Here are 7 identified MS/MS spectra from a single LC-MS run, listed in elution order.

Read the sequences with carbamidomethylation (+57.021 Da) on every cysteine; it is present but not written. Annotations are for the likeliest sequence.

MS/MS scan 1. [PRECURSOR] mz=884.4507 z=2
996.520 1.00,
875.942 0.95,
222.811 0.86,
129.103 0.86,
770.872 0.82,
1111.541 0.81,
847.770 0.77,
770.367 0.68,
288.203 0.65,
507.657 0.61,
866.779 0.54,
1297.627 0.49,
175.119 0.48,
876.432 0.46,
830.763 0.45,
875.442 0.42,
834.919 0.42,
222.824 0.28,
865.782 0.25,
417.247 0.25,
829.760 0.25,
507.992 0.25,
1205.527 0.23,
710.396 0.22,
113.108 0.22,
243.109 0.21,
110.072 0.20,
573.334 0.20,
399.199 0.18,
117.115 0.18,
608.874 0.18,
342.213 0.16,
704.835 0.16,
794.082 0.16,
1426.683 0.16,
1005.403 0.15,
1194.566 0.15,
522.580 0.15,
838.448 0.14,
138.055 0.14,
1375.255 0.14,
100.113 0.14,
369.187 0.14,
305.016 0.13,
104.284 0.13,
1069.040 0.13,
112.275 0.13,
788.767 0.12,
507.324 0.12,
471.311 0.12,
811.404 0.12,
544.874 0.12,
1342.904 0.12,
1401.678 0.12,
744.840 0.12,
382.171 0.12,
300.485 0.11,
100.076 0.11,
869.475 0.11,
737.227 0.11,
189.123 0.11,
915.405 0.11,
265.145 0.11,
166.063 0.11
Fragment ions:
- 175.119: y1 +R
- 288.203: y2 +L
- 417.247: y3 +E
- 573.334: y5 +GV
- 710.396: y6 +H
- 838.448: y7 +Q
- 996.520: y9 +GT
- 1111.541: y10 +D
- 1297.627: y11 +W
- 770.367: y13^2 +NQ
- 342.213: b3 +VKN
- 1194.566: b10
- 704.835: y12-17^2
- 875.442: precursor-17^2
- 110.072: H immonium
- 770.872: y13^2 isotope
- 875.942: precursor-17^2 isotope
Potential peptides:
  VKNQWDGTQHGVELR at M+1: very likely, 90%
Explained intensity: 42%; Species: Homo sapiens; Neutral mass: 1766.887 Da (M+1 peak)

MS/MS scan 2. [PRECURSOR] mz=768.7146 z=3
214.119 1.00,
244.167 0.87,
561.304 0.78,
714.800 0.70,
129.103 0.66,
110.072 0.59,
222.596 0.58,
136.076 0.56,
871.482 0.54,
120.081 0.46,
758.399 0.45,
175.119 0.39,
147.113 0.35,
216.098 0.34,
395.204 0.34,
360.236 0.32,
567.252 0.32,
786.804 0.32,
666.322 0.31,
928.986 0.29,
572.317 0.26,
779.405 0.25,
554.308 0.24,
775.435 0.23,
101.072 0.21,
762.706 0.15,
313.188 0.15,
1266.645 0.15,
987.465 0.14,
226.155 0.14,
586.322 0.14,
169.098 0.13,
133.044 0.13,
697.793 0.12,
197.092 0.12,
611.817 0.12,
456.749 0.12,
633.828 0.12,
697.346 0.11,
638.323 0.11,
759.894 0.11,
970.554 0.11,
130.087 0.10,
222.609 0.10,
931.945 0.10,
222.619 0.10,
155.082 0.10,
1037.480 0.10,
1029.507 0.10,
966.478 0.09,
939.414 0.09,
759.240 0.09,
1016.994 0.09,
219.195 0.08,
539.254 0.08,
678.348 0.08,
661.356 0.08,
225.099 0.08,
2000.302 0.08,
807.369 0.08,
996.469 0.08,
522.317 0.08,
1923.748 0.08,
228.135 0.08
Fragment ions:
- 147.113: y1 +K
- 244.167: y2 +P
- 561.304: y5 +PGY
- 775.435: y7 +TI
- 456.749: y8^2 +H
- 1266.645: y12
- 633.828: y12^2
- 931.945: y17^2
- 697.346: y19^3 +VQ
- 214.119: b2 +VN
- 313.188: b3 +V
- 1037.480: b9
- 129.103: y1-18
- 130.087: y1-17
- 226.155: y2-18
- 758.399: y7-17
- 987.465: y18-17^2
- 197.092: b2-17
- 762.706: precursor-17^3
- 228.135: int. AVG
- 101.072: Q immonium
- 110.072: H immonium
- 133.044: C(cam) immonium
- 136.076: Y immonium
Potential peptides:
  VNVQECHAVGPEAHTIPGYPK at M+1: very likely, 90%
Explained intensity: 48%; Species: Homo sapiens; Neutral mass: 2303.122 Da (M+1 peak)
Likely co-fragmented peptide: SQVDHVIWPDGKR, charge 2, m/z 768.90; its peaks: y1 175.119, b2 216.098, y3 360.236, b5 567.252, y5 572.317, b6 666.322, b7 779.405, y7 871.482, y8 970.554

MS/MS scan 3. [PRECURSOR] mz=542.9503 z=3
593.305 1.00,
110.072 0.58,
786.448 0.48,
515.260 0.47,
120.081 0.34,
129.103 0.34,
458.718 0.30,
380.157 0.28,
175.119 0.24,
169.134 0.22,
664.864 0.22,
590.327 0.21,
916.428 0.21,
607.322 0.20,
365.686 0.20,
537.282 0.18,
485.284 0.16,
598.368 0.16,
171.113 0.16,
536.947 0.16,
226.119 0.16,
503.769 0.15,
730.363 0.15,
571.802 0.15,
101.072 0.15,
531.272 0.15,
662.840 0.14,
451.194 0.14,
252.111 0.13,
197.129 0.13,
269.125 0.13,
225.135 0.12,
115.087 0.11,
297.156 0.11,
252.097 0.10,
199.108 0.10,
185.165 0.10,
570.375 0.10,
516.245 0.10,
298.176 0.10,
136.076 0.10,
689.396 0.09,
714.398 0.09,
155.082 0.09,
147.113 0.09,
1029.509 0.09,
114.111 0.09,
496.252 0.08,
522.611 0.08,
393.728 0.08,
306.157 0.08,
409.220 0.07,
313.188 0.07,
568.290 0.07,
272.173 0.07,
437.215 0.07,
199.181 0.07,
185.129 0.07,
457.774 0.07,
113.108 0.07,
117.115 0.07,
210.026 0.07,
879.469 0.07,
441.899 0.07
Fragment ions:
- 175.119: y1 +R
- 409.220: y3 +SF
- 496.252: y4 +S
- 593.305: y5 +P
- 297.156: y5^2
- 730.363: y6 +H
- 365.686: y6^2
- 916.428: y8 +GE
- 458.718: y8^2
- 1029.509: y9 +L
- 515.260: y9^2
- 571.802: y10^2 +I
- 607.322: y11^2 +A
- 662.840: y12-17^2
- 269.125: b2-17
- 879.469: b8-18
- 536.947: precursor-18^3
- 171.113: int. LG
- 185.129: int. AI
- 313.188: int. QAI
- 437.215: int. LGEH
- 451.194: int. EHPS
- 101.072: Q immonium
- 110.072: H immonium
- 120.081: F immonium
- 537.282: precursor-18^3 isotope
Potential peptides:
  Q(deam)RQAILGEHPSSFR: very likely, 90%
  QRQ(deam)AILGEHPSSFR: long shot, 10%
Positional isomers that this scan does not fully resolve.
Mass error: +1.0 ppm; Explained intensity: 53%; Species: Homo sapiens; Neutral mass: 1625.829 Da

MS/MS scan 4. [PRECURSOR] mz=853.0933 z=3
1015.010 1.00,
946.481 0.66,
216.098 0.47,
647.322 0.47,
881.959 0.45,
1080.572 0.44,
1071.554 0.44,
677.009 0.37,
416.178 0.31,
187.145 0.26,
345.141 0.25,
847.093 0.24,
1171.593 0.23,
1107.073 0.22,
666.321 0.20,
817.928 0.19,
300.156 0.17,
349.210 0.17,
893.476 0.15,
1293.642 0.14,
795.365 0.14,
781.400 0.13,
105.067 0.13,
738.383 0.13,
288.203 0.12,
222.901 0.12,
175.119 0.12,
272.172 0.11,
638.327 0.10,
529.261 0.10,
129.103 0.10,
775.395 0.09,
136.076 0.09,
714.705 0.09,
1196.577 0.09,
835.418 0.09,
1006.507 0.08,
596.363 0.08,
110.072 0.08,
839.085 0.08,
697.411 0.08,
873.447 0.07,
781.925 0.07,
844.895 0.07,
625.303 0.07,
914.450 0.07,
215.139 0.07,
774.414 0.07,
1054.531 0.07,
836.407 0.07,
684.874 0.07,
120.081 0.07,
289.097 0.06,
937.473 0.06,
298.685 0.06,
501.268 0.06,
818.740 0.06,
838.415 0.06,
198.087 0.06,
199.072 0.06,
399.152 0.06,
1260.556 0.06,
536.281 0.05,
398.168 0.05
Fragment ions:
- 175.119: y1 +R
- 272.172: y2 +P
- 596.363: y5 +PAR
- 298.685: y5^2
- 697.411: y6 +T
- 349.210: y6^2
- 1071.554: y10
- 536.281: y10^2
- 774.414: y14^2
- 817.928: y15^2 +S
- 881.959: y16^2 +Q
- 946.481: y17^2 +E
- 1015.010: y18^2 +H
- 1107.073: y20^2 +AL
- 738.383: y20^3
- 1171.593: y21^2 +E
- 781.400: y21^3
- 216.098: b2 +SQ
- 345.141: b3 +E
- 416.178: b4 +A
- 529.261: b5 +L
- 666.321: b6 +H
- 795.365: b7 +E
- 1260.556: b11
- 1054.531: y10-17
- 873.447: y16-17^2
- 937.473: y17-18^2
- 198.087: b2-18
- 199.072: b2-17
- 398.168: b4-18
- 399.152: b4-17
- 501.268: a5
- 638.327: a6
- 847.093: precursor-18^3
- 110.072: H immonium
- 136.076: Y immonium
Potential peptides:
  SQEALHEQSSYILSSAETPARPR: near certain, 99%
Mass error: +0.5 ppm; Explained intensity: 64%; Species: Homo sapiens; Neutral mass: 2556.258 Da

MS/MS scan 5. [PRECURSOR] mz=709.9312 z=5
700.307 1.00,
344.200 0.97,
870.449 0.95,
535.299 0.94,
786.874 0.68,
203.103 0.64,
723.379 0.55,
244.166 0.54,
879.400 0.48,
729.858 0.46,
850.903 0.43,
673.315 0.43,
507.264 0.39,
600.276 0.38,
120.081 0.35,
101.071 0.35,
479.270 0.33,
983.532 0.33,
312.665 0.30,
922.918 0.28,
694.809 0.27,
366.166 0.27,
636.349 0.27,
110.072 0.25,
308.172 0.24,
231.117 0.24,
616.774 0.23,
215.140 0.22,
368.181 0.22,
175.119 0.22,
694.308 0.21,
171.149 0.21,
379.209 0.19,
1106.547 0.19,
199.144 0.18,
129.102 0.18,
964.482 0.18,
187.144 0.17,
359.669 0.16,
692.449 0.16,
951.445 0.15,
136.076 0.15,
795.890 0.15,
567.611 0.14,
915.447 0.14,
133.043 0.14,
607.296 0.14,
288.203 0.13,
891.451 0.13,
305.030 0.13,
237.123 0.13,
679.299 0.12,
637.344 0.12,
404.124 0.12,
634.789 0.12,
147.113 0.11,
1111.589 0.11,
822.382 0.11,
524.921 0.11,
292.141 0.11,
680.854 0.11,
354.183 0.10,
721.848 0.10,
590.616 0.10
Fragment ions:
- 147.113: y1 +K
- 244.166: y2 +P
- 535.299: y5 +PGH
- 636.349: y6 +T
- 723.379: y7 +S
- 870.449: y8 +F
- 983.532: y9 +I
- 1111.589: y10 +Q
- 879.400: y17^2
- 308.172: b3 +LGH
- 379.209: b4 +A
- 607.296: b7 +GGN
- 368.181: b8^2 +Q
- 822.382: b9 +S
- 616.774: b13^2
- 673.315: b14^2 +L
- 729.858: b15^2 +L
- 786.874: b16^2 +N
- 524.921: b16^3
- 850.903: b17^2 +Q
- 567.611: b17^3
- 951.445: b20^2 +SGG
- 129.102: y1-18
- 359.669: b8-17^2
- 292.141: int. PGH
- 404.124: int. DCQ
- 101.071: Q immonium
- 110.072: H immonium
- 120.081: F immonium
- 133.043: C(cam) immonium
Potential peptides:
  LGHAGGNQSDASHLLNQSGGAGEDCQIFSTPGHPK at M+1: very likely, 90%
Explained intensity: 53%; Species: Homo sapiens; Neutral mass: 3544.620 Da (M+1 peak)

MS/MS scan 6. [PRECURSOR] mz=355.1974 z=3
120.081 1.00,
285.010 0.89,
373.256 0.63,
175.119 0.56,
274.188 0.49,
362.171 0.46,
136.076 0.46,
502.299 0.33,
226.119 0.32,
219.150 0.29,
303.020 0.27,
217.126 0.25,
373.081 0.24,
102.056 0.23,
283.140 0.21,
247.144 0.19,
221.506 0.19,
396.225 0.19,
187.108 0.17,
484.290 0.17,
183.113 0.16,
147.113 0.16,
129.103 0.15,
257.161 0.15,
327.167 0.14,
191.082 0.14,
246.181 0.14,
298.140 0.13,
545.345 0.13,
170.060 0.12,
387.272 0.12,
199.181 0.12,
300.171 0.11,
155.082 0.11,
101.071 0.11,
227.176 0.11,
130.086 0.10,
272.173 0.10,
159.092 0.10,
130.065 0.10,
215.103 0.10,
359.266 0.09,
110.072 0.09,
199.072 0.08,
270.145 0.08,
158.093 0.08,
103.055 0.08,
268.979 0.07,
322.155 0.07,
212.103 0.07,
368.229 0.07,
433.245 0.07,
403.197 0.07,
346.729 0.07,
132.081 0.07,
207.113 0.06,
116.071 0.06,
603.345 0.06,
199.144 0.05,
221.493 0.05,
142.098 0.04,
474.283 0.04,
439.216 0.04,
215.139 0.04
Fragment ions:
- 175.119: y1 +R
- 274.188: y2 +V
- 373.256: y3 +V
- 502.299: y4 +E
- 603.345: y5 +T
- 247.144: b2 +FV
- 362.171: b3 +D
- 158.093: y1-17
- 257.161: y2-17
- 484.290: y4-18
- 219.150: a2
- 102.056: E immonium
- 120.081: F immonium
Potential peptides:
  FVDVTEVVR: near certain, 99%
Mass error: -0.6 ppm; Explained intensity: 40%; Neutral mass: 1062.570 Da

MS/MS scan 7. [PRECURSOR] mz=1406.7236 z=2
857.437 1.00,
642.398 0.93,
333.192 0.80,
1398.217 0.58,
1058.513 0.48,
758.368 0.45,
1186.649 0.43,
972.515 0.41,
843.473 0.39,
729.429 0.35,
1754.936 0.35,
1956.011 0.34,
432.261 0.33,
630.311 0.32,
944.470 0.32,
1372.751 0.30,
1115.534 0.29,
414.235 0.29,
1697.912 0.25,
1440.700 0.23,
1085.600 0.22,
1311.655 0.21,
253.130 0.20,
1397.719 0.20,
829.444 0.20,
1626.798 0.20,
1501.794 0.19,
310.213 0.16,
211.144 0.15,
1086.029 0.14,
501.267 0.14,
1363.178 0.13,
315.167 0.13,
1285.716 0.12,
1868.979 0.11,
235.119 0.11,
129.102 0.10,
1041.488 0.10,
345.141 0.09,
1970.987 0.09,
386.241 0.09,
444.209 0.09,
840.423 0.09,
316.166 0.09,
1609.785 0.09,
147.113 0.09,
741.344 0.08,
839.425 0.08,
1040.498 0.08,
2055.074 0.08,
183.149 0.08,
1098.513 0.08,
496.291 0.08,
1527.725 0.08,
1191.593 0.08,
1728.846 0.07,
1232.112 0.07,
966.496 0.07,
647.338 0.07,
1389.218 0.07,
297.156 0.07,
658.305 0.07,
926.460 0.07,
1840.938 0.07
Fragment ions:
- 147.113: y1 +K
- 333.192: y2 +W
- 432.261: y3 +V
- 642.398: y5 +PL
- 729.429: y6 +S
- 843.473: y7 +N
- 972.515: y8 +E
- 1085.600: y9 +L
- 1186.649: y10 +T
- 1285.716: y11 +V
- 1372.751: y12 +S
- 1501.794: y13 +E
- 1697.912: y15 +PV
- 1754.936: y16 +G
- 1868.979: y17 +N
- 1956.011: y18 +S
- 2055.074: y19 +V
- 315.167: b3 +KAD
- 414.235: b4 +V
- 501.267: b5 +S
- 630.311: b6 +E
- 758.368: b7 +Q
- 857.437: b8 +V
- 944.470: b9 +S
- 1058.513: b10 +N
- 1115.534: b11 +G
- 1311.655: b13 +PV
- 1440.700: b14 +E
- 1527.725: b15 +S
- 1626.798: b16 +V
- 1840.938: b18 +TL
- 1086.029: b21^2 +ENS
- 129.102: y1-18
- 316.166: y2-17
- 1191.593: y22-17^2
- 297.156: b3-18
- 741.344: b7-17
- 839.425: b8-18
- 926.460: b9-18
- 1040.498: b10-18
- 1041.488: b10-17
- 1098.513: b11-17
- 1609.785: b16-17
- 1232.112: b24-17^2
- 386.241: a4
- 829.444: a8
- 1397.719: precursor-18^2
- 1398.217: precursor-17^2
- 183.149: int. PL-28
- 211.144: int. PL
- 310.213: int. PLV
- 345.141: int. SEQ
- 444.209: int. VSEQ
- 496.291: int. PLVW
- 840.423: b8-18 isotope
Potential peptides:
  KADVSEQVSNGPVESVTLENSPLVWK: near certain, 99%
Mass error: +1.3 ppm; Explained intensity: 94%; Species: Homo sapiens; Neutral mass: 2811.433 Da

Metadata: This one is from Homo sapiens. Conditions of this sample: material: kidney tissue; method: LC-MS/MS, Q Exactive HF. The enzyme used for digestion was trypsin. Fragmentation method: HCD.